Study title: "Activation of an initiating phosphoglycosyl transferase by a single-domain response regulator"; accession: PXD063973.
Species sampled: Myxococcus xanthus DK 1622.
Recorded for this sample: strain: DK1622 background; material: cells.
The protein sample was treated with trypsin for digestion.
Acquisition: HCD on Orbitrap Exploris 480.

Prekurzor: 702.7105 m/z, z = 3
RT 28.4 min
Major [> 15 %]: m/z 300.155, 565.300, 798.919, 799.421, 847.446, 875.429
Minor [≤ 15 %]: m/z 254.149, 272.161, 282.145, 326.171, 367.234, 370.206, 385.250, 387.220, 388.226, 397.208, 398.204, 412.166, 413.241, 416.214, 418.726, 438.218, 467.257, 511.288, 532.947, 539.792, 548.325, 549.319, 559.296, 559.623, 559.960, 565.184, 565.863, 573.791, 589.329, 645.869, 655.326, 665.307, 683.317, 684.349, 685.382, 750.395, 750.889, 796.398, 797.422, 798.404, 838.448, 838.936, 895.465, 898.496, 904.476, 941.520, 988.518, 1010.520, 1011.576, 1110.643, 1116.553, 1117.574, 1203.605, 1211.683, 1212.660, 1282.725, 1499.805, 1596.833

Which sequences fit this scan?
LDALPPGC[Carbamidomethyl]ATVLVNHYPLR (very high)

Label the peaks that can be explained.
a3: 272.16
b3-18: 282.15
b3: 300.16
y3: 385.25
int(DALP): 397.21
int(PPGC[Carbamidomethyl]): 412.17
b4: 413.24
y4: 548.33
b6-18: 589.33
y5: 685.38
y13^2: 750.40
y14^2: 798.92
y6: 799.42
y15-18^2: 838.45
y15-17^2: 838.94
y15^2: 847.45
y16-17^2: 895.47
y7: 898.50
y18-17^2: 988.52
y8: 1011.58
y9: 1110.64
y10: 1211.68
y11: 1282.73
y14: 1596.83

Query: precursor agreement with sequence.
Theoretical m/z 702.7103; mass error +0.2 ppm.